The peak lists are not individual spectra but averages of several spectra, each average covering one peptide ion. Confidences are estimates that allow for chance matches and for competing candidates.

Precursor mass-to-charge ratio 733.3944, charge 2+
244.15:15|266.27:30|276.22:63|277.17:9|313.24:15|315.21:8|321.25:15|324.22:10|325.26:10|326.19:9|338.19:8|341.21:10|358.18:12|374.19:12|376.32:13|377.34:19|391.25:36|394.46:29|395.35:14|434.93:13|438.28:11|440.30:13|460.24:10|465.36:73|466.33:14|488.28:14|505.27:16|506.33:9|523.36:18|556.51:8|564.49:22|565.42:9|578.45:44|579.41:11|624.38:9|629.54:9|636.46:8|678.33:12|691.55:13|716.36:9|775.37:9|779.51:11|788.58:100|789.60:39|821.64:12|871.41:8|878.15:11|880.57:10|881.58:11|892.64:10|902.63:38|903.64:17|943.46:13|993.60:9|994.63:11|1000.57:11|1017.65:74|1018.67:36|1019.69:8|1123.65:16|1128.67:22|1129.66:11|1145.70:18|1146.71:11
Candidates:
- (+42.01)-MFQDNPLLAQL(+6.02)K [secure, 99%]
Elemental formula: C60[13C]6H106N16O19S
Theoretical neutral mass: 1464.7742 Da
Explained intensity: 55%
Cleavages seen: 9 of 11
Source protein: Exoribonuclease 2 (rnb, P30850)
Location: 1-12
Organism: Escherichia coli
Order taken from the database: M1-F2, L11-K12
Labelled peaks:
- y2, 266.27
- y3, 394.46
- y4, 465.36
- y5, 578.45
- y6, 691.55
- y7, 788.58
- y8, 902.63
- y9, 1017.65
- y10, 1145.70
- b2, 321.25
- b5, 678.33
- b6, 775.37
- y3-H2O, 376.32
- y3-NH3, 377.34
- y10-NH3, 1128.67
- b7-NH3, 871.41
- y4 M+1, 466.33
- y5 M+1, 579.41
- y7 M+1, 789.60
- y8 M+1, 903.64
- y9 M+1, 1018.67
- y10-NH3 M+1, 1129.66
- y10 M+1, 1146.71

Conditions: The sample was prepared from Escherichia coli. Fragmentation technique: HCD. Fragment tolerance: 0.5 m/z.